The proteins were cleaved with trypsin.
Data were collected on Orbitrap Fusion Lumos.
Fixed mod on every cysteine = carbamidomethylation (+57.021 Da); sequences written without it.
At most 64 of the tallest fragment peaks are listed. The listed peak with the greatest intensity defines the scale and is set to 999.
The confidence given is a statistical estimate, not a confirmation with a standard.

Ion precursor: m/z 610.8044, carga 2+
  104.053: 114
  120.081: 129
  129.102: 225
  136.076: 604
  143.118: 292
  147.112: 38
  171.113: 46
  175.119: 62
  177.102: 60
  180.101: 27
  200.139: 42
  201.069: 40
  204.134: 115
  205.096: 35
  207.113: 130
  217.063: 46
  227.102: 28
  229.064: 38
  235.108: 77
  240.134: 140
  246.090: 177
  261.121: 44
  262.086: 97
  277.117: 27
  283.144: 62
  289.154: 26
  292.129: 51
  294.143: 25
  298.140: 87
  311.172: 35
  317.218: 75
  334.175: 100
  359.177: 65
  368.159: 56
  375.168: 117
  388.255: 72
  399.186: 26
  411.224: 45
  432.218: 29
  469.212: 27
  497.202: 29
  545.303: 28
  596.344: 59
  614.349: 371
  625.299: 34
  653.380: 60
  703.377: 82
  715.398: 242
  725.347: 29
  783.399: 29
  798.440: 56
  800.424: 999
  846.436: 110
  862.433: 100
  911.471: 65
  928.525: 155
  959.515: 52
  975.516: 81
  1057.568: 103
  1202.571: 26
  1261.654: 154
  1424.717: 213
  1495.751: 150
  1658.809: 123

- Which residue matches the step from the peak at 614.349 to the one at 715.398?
  With a residue mass of 101.048, threonine (T) matches the gap of 101.049.

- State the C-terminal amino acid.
  K (lysine).

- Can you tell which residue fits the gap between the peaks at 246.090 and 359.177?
  The gap amounts to 113.087; the matching residue is leucine or isoleucine (L/I) at residue mass 113.084.

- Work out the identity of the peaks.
  M immonium 104.053 | y1-H2O 129.102 | y1 147.112 | y2 204.134 | b2-NH3 229.064 | b2 246.090 | int. PEA 298.140 | y3 317.218 | b3 359.177 | int. NLM[Oxidation] 375.168 | y4 388.255 | int. TPEA 399.186 | int. PEAL 411.224 | y6-H2O 596.344 | y6 614.349 | y7 715.398 | y8-CH4SO 798.440 | y8 862.433 | y9 975.516

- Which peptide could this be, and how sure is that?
  1) MNLM[Oxidation]TPEALGK [very strong]

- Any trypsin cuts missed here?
  Missed sites: 0.